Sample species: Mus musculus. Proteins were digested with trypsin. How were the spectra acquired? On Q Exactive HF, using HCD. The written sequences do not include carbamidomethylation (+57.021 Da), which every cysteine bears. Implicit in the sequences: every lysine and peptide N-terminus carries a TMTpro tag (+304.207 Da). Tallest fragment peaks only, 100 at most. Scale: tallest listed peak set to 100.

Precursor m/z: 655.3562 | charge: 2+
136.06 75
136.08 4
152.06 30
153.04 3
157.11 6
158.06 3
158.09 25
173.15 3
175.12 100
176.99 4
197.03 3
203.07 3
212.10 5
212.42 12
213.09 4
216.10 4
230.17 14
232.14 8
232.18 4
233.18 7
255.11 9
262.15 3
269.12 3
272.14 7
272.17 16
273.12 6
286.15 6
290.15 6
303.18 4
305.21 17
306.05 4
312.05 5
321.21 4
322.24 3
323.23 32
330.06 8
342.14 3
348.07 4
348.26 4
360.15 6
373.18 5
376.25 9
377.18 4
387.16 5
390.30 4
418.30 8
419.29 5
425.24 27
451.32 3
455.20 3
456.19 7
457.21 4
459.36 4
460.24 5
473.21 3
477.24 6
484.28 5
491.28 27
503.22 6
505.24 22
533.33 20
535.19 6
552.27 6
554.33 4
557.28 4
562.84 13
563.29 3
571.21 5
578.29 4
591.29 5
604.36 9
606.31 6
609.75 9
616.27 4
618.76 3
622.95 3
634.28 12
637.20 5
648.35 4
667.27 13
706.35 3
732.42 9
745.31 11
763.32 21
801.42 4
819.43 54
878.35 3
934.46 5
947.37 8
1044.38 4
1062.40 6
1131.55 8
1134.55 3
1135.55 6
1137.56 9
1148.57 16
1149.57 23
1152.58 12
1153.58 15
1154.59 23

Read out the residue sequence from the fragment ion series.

Precursor (2+) at m/z 655.3562: neutral mass 1308.698 Da.

y-ion series, C-terminus onward, starting at 19.018 (water plus a proton):
y1 175.12: +156.10 = R
y2 303.18: +128.06 = Q
y4 477.24: +174.06 = possibly S + S
y5 578.29: +101.05 = T
y6 706.35: +128.06 = Q
y7 819.43: +113.08 = L/I
y8 934.46: +115.03 = D
From the last y ion to the intact peptide (MH+): 375.25 = A with the terminal +304.21

b ladder from the N-terminus, baseline proton = 1.007:
b1 376.25: +375.24 = A with the terminal +304.21
b2 491.28: +115.03 = D
b3 604.36: +113.08 = L/I
b4 732.42: +128.06 = Q

That gives ADLQT<gap 174.06>QR; these steps do not settle the rest. Mass does not tell L from I, so L stands for either.

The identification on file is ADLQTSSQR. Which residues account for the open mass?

Gap 174.06 -> SS (174.064)
The peptide's calculated mass is 1308.696 Da.

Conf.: very high, 99%
Interpreted peaks:
- y1, 175.12
- y7, 819.43
- b2, 491.28
- y1-NH3, 158.09
- cleaved tag, 305.21
- b1, 376.25
- b3, 604.36
- b4, 732.42
- y1-H2O, 157.11
- y2-NH3, 286.15
- y4, 477.24
- y8, 934.46
- y3-NH3, 373.18
- a1, 348.26
- y7-H2O, 801.42
- y5, 578.29
- y2, 303.18
- y6, 706.35